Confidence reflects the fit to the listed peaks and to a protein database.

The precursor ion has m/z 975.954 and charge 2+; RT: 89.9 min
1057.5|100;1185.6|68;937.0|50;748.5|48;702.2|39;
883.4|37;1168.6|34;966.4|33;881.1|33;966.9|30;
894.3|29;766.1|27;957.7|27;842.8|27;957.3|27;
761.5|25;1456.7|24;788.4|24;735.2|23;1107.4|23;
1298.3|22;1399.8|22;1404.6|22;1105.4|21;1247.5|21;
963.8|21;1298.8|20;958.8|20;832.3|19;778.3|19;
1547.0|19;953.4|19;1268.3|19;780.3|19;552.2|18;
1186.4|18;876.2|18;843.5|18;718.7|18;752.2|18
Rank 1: M[Oxidation]GAEFTIQPEDIVGGNEK 0.90
Modifications: oxidation on M1; Chemical formula: C83H131N21O31S; Monoisotopic mass: 1949.9041 Da; From protein: Fimbrin (AB1Y20_003342, A0AB34JAL3); Species: Prymnesium parvum; Precursor neutral mass: 1949.893 Da
Fragment annotation:
1057.5: y10
1185.6: y11
1298.8: y12
1399.8: y13
1547.0: y14
552.2: b5
766.1: b7
894.3: b8
876.2: b8-18
966.9: precursor-18^2

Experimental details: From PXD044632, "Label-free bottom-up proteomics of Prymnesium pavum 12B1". Source species: Prymnesium parvum. Sample conditions: strain: 12B1; material: lyophilized cell pellet; extract: tryptic peptides (urea/SDS lysate). For digestion, trypsin was used. Acquired on Orbitrap Fusion with CID. Expect fragment mass errors of up to 0.5 m/z.